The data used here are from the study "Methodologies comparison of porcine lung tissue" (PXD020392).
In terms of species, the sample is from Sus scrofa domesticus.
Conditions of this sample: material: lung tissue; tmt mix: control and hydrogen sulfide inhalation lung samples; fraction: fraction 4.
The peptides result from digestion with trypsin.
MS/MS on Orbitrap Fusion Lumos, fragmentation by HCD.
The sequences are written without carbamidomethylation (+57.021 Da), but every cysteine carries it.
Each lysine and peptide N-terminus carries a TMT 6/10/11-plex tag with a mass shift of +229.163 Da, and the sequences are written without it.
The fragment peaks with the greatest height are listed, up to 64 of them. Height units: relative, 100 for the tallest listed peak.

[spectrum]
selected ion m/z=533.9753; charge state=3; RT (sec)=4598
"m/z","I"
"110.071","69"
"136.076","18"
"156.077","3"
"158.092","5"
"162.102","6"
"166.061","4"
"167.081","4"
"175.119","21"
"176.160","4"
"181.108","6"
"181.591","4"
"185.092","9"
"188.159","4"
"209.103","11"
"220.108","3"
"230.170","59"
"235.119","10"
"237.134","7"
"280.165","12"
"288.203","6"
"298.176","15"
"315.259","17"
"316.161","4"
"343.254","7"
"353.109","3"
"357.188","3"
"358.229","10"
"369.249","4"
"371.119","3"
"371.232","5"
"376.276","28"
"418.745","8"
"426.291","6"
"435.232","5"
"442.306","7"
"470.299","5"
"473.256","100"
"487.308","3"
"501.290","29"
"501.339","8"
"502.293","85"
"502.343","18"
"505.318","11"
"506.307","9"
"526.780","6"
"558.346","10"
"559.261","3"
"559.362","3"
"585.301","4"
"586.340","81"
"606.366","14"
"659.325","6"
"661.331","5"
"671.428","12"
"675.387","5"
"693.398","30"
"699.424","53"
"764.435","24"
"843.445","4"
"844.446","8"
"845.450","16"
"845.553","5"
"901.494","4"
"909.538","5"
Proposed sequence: QDLIHASTEK (confidence 0.99)
Modifications: only the fixed ones; Precursor error: +0.4 ppm; Explained intensity: 56%; Bonds covered: 9 of 9; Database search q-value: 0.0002; Organism: Sus scrofa; Observed mass: 1598.904 Da
Peak identities: imm(H) = 110.071, HA-CO internal = 181.108, HA internal = 209.103, intact tag = 230.170, b1 = 358.229, y1 = 376.276, b5(2+) = 418.745, b2 = 473.256, y2-H2O = 487.308, y2 = 505.318, a3 = 558.346, b3 = 586.340, y3 = 606.366, a4 = 671.428, y4-H2O = 675.387, y4 = 693.398, b4 = 699.424, y5 = 764.435, y6 = 901.494